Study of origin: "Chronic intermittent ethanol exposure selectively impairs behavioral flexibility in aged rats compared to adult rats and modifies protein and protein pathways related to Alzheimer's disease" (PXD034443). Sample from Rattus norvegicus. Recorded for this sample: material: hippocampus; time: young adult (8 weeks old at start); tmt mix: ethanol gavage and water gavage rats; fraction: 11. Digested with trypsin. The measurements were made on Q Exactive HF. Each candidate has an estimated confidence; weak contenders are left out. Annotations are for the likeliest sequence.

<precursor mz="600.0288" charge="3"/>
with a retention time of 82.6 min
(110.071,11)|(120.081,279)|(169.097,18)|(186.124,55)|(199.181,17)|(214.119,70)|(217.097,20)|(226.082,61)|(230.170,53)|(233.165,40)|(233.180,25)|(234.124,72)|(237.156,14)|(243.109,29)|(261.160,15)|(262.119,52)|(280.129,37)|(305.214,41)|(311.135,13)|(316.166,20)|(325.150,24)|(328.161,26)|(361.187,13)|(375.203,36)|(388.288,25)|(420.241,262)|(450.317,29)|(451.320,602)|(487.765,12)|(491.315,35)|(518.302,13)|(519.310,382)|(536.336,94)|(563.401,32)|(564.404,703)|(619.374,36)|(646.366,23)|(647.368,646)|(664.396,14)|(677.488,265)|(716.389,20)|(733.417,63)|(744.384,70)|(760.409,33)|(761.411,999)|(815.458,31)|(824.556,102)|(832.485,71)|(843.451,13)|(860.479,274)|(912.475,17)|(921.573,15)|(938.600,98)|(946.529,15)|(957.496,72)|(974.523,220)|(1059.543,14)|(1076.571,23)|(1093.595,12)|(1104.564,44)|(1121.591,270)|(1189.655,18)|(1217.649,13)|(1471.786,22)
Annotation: 451.320: y(1), 564.404: y(2), 677.488: y(3), 824.556: y(4), 938.600: y(5), 420.241: b(1), 519.310: b(2), 647.368: b(3), 761.411: b(4), 860.479: b(5), 974.523: b(6), 1121.591: b(7), 921.573: y(5)-NH3, 744.384: b(4)-NH3, 843.451: b(5)-NH3, 957.496: b(6)-NH3, 1104.564: b(7)-NH3, 1217.649: b(8)-NH3, 491.315: a(2), 619.374: a(3), 733.417: a(4), 832.485: a(5), 946.529: a(6), 1093.595: a(7), 186.124: internal NV-CO, 214.119: internal NV, 233.165: internal FL-CO, 234.124: internal NF-CO, 243.109: internal QN, 261.160: internal FL, 262.119: internal NF, 328.161: internal NVN, 361.187: internal VNF, 375.203: internal NFL, 120.081: immonium F, 305.214: tag ion
Peptide matches:
- [+304.2071]-DVQNVNFLLK[+304.2071], 99%
Modified residues: a TMTpro tag on the N-terminus and a TMTpro tag on K10; Precursor mass error: +0.0 ppm; Bonds covered: 9 of 9; Species: Rattus norvegicus; Neutral mass: 1797.065 Da